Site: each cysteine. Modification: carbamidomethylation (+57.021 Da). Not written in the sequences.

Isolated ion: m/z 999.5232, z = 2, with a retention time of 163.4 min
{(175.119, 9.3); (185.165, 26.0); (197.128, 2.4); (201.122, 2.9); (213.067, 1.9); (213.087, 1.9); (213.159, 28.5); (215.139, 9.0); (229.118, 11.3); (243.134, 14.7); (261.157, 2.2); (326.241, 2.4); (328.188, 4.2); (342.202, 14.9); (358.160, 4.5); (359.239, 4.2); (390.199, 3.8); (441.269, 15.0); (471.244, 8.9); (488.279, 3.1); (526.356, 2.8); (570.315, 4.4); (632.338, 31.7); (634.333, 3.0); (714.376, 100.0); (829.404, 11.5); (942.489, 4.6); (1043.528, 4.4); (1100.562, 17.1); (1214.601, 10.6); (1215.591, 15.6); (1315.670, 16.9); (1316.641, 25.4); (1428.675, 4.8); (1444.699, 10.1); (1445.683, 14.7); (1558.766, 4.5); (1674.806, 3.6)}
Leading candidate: LVLDLETNGTLDPEEAIR
Reliability: 99%
Modified residues: none
Formula: C86H144N22O32
Calculated monoisotopic mass: 1997.0317 Da
Intensity explained: 70%
Bond coverage: 13 of 17
From protein: DNA-directed RNA polymerase subunit alpha (rpoA, O52760)
Residues: 200-217
Order not fixed by the main ion series: L1-V2, E6-T7, P13-E14, A16-I17
Assignments:
{(175.119, 9.3) <y1+>; (185.165, 26.0) <a2+>; (197.128, 2.4) <int(TL-H2O)>; (201.122, 2.9) <int(LD-CO)>; (213.067, 1.9) <?>; (213.087, 1.9) <int(DP)>; (213.159, 28.5) <b2+>; (215.139, 9.0) <int(TL)>; (229.118, 11.3) <int(LD)>; (243.134, 14.7) <int(LE)>; (261.157, 2.2) <?>; (326.241, 2.4) <b3+>; (328.188, 4.2) <int(VLD)>; (342.202, 14.9) <int(LDL)>; (358.160, 4.5) <int(DLE)>; (359.239, 4.2) <y3+>; (390.199, 3.8) <?>; (441.269, 15.0) <b4+>; (471.244, 8.9) <int(LDLE)>; (488.279, 3.1) <y4+>; (526.356, 2.8) <?>; (570.315, 4.4) <?>; (632.338, 31.7) <?>; (634.333, 3.0) <?>; (714.376, 100.0) <y6+>; (829.404, 11.5) <y7+>; (942.489, 4.6) <y8+>; (1043.528, 4.4) <y9+>; (1100.562, 17.1) <y10+>; (1214.601, 10.6) <y11+>; (1215.591, 15.6) <?>; (1315.670, 16.9) <?>; (1316.641, 25.4) <?>; (1428.675, 4.8) <?>; (1444.699, 10.1) <y13+>; (1445.683, 14.7) <?>; (1558.766, 4.5) <?>; (1674.806, 3.6) <?>}

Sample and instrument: The sample was sourced from Pseudomonas aeruginosa PAO1. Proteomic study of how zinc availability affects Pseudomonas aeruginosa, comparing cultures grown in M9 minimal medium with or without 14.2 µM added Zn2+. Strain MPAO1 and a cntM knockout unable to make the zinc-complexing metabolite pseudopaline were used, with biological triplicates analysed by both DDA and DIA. The sample: material: cells; medium: M9 minimal medium; time: 16 h (mid-log phase). The peptides result from digestion with trypsin. The instrument used was Q Exactive.